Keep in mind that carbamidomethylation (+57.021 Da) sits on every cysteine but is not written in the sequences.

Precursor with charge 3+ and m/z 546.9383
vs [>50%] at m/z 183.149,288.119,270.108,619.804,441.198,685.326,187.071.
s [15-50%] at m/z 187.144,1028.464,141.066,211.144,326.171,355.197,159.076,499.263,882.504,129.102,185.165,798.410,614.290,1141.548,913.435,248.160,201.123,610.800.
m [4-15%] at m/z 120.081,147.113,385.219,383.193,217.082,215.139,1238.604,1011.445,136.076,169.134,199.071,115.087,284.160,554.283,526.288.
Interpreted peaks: internal-LP-CO (183.15), b3 (288.12), b3-H2O (270.11), y11(2+) (619.80), internal-PLDD (441.20), y6 (685.33), b2 (187.07), internal-TL-CO (187.14), y9 (1028.46), internal-LP (211.14), internal-PLD (326.17), a2 (159.08), y4 (499.26), y1-H2O (129.10), y7 (798.41), y5 (614.29), y10 (1141.55), y8 (913.44), y2 (248.16), y11-H2O(2+) (610.80), y1 (147.11), y3 (385.22), b4-H2O (383.19), internal-DT (217.08), internal-TL (215.14), y11 (1238.60), y9-NH3 (1011.45), internal-DT-H2O (199.07), internal-PLDDI (554.28)
Best match: ADTLPLDDIADNHTK
Probability: 99%
Lower-ranked matches: none in contention
Modified residues: none
Chemical formula: C69H111N19O27
Monoisotopic mass: 1637.7897 Da
Intensity explained: 82%
Backbone bonds with an ion: 13 of 14
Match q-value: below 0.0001
Protein: Iron(III) ABC transporter, periplasmic iron-compound-binding protein (fbpA, B6EL20)
Residues: 311-325
Residues whose order the peaks leave open: A1-D2

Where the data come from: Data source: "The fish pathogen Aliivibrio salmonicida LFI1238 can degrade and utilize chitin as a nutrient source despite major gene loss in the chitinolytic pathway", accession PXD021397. Taxonomy: Aliivibrio salmonicida LFI1238. Sample details: strain: LFI1238; medium: minimal medium with 1% beta-chitin as sole carbon source; time: mid-exponential phase. Peptides were generated by digestion with trypsin. MS instrument: Q Exactive | fragmentation: HCD.